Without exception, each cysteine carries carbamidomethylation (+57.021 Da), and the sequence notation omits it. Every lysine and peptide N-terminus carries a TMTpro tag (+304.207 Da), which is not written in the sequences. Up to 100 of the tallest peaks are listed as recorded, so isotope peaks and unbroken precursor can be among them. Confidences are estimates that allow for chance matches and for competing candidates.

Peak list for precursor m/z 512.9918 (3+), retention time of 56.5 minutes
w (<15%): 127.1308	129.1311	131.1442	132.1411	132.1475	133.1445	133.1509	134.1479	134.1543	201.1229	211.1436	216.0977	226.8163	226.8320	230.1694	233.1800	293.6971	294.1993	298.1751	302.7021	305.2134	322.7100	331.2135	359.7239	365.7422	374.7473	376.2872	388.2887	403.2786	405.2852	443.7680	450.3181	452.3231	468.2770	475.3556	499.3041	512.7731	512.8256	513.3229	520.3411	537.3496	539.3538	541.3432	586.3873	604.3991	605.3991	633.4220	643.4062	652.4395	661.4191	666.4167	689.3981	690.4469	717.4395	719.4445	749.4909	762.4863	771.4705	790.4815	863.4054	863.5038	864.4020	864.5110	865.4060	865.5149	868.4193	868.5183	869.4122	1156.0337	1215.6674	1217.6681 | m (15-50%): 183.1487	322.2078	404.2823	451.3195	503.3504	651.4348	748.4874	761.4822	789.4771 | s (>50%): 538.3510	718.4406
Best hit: VVTGGAPISK
Conf.: very high, 99%
Runners-up: none
Modifications: only the fixed ones
Calculated monoisotopic mass: 1535.9532 Da
Mass error: +0.2 ppm
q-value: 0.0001
From protein: AMP-ligase (Bd3151, Q6MIK4)
Position in protein: 538-547
Taxon: Bdellovibrio bacteriovorus
Fragment ions: 127.1308 [tag reporter], 129.1311 [tag reporter], 131.1442 [tag reporter], 132.1411 [tag reporter], 132.1475 [tag reporter], 133.1445 [tag reporter], 133.1509 [tag reporter], 134.1479 [tag reporter], 134.1543 [tag reporter], 183.1487 [internal PI-CO], 201.1229 [internal VT], 211.1436 [internal PI], 216.0977 [internal TGG], 298.1751 [internal PIS], 305.2134 [tag ion], 365.7422 [y4-H2O^2], 374.7473 [y4^2], 376.2872 [a1], 404.2823 [b1], 405.2852 [b1 13C], 451.3195 [y1], 452.3231 [y1 13C], 475.3556 [a2], 503.3504 [b2], 520.3411 [y2-H2O], 538.3510 [y2], 539.3538 [y2 13C], 586.3873 [b3-H2O], 604.3991 [b3], 605.3991 [b3 13C], 633.4220 [y3-H2O], 643.4062 [b4-H2O], 651.4348 [y3], 652.4395 [y3 13C], 661.4191 [b4], 690.4469 [a5], 718.4406 [b5], 719.4445 [b5 13C], 748.4874 [y4], 749.4909 [y4 13C], 761.4822 [a6], 762.4863 [a6 13C], 771.4705 [b6-H2O], 789.4771 [b6], 790.4815 [b6 13C], 868.5183 [b7-H2O]

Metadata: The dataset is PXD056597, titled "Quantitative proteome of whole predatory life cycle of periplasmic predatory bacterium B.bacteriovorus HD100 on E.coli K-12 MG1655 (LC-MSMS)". Taxon: Bdellovibrio bacteriovorus HD100. Sample conditions: strain: HD100 and K-12 MG1655; material: cell pellet; genotype: wild type; medium: Ca/HEPES buffer. Digestion of the proteins employed trypsin. Measurements were performed with Orbitrap Fusion Lumos as the instrument.